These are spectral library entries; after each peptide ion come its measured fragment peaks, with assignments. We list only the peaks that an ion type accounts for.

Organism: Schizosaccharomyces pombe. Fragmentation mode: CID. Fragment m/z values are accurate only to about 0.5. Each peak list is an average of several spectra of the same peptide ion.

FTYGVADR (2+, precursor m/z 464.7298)
158.10  33 = y1-NH3
175.10  45 = y1
221.10  176 = a2
249.10  218 = b2
290.20  33 = y2
340.80  112 = y6++
361.20  295 = y3
362.20  26 = y3 iso1
394.10  91 = b3-H2O
517.30  382 = y5
518.30  56 = y5 iso1
540.30  24 = a5
550.20  84 = b5-H2O
551.30  26 = b5-H2O iso1
568.20  73 = b5
569.30  17 = b5 iso1
639.30  30 = b6
680.30  999 = y6
681.40  189 = y6 iso1
781.40  49 = y7
782.50  16 = y7 iso1
ID confidence: near certain, 99%

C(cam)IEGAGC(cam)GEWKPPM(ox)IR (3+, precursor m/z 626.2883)
246.20  98 = a2
315.30  21 = y5++
472.50  23 = y7++
565.30  88 = y9++
674.00  160 = y11++
709.40  59 = y12++
738.00  342 = y13++
757.30  22 = y6
793.60  237 = y14-H2O++
802.60  999 = y14++
ID confidence: near certain, 99%

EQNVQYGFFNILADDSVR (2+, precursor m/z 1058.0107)
354.20  104 = b3-H2O
361.30  97 = y3
453.20  233 = b4-H2O
476.30  188 = y4
581.30  71 = b5-H2O
582.40  71 = b5-NH3
591.30  283 = y5
662.30  577 = y6
663.40  109 = y6 iso1
744.30  382 = b6-H2O
762.30  79 = b6
775.40  788 = y7
776.40  168 = y7 iso1
801.30  116 = b7-H2O
814.00  62 = y14-H2O++
888.50  190 = y8
889.60  63 = y8 iso1
929.70  98 = y16++
948.30  172 = b8-H2O
966.40  112 = b8
1002.50  475 = y9
1003.50  168 = y9 iso1
1095.40  97 = b9-H2O
1096.40  105 = b9-NH3
1113.50  85 = b9
1149.60  599 = y10
1150.50  211 = y10 iso1
1227.60  75 = b10
1296.70  216 = y11
1297.60  104 = y11 iso1
1340.60  159 = b11
1341.60  84 = b11 iso1
1353.60  999 = y12
1354.60  473 = y12 iso1
1436.60  161 = b12-NH3
1453.70  169 = b12
1454.60  94 = b12 iso1
1507.70  91 = b13-NH3
1516.70  706 = y13
1517.60  396 = y13 iso1
1524.70  121 = b13
1525.60  69 = b13 iso1
1626.90  72 = y14-H2O
1627.80  181 = y14-NH3
1628.80  102 = y14-NH3 iso1
1639.70  75 = b14
1644.80  386 = y14
1645.80  272 = y14 iso1
1743.80  63 = y15
ID confidence: near certain, 99%

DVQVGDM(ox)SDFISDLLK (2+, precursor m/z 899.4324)
343.10  109 = b3
575.40  338 = y5
576.30  54 = y5 iso1
688.30  128 = y6
783.50  383 = y14-H2O++
792.60  647 = y14++
818.20  74 = y7-NH3
835.50  138 = y7
848.20  80 = b8
945.20  53 = b9-H2O
1037.40  143 = y9
1093.30  75 = b10-NH3
1110.30  70 = b10
1184.40  133 = y10
1223.30  244 = b11
1224.50  77 = b11 iso1
1299.60  129 = y11
1300.70  101 = y11 iso1
1338.40  49 = y12-H2O
1356.40  999 = y12
1357.50  475 = y12 iso1
1455.50  383 = y13
1456.60  146 = y13 iso1
1538.40  65 = b14
ID confidence: near certain, 99%